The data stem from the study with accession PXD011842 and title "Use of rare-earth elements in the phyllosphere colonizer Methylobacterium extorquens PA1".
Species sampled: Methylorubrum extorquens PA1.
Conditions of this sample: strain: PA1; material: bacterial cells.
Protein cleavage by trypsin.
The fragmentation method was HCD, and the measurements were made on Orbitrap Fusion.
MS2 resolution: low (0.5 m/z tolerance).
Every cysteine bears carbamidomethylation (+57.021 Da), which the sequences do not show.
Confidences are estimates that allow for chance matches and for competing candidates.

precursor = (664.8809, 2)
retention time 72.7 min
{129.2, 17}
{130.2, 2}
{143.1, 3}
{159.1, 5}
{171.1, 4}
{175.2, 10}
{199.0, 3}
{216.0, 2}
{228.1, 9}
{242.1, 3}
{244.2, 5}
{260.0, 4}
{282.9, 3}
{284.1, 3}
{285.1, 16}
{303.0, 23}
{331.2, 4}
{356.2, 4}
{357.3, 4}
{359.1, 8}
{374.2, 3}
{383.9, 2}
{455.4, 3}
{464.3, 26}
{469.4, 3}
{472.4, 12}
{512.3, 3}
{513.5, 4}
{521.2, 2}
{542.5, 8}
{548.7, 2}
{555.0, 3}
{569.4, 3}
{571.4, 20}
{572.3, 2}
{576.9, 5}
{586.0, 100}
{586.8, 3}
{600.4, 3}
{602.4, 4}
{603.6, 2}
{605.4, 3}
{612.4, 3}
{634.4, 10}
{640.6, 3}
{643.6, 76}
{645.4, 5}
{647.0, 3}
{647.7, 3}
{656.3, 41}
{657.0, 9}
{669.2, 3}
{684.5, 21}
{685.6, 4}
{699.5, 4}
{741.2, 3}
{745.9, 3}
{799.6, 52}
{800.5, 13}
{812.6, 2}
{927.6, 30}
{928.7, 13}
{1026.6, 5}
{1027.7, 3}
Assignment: (carb)-DSGVKDIVIALR - 85%
Modifications: carbamylation on the N-terminus
Molecular formula: C57H101N17O19
Precursor mass error: +1.0 ppm
Intensity explained: 65%
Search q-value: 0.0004
Source protein: Ketol-acid reductoisomerase (NADP(+)) (ilvC, A9VZF3)
Protein positions: 37-48
Order taken from the database: I9-L11
Explained peaks: 175.2 (y1), 472.4 (y4), 571.4 (y5), 684.5 (y6), 799.6 (y7), 927.6 (y8), 464.3 (y8(2+)), 1026.6 (y9), 542.5 (y10(2+)), 586.0 (y11(2+)), 159.1 (b1), 303.0 (b3), 645.4 (b6), 228.1 (b2-H2O), 285.1 (b3-H2O), 512.3 (b5-H2O), 374.2 (a4), 656.3 (p-H2O(2+)), 572.3 (y5 M+1), 685.6 (y6 M+1), 800.5 (y7 M+1), 928.7 (y8 M+1), 1027.7 (y9 M+1)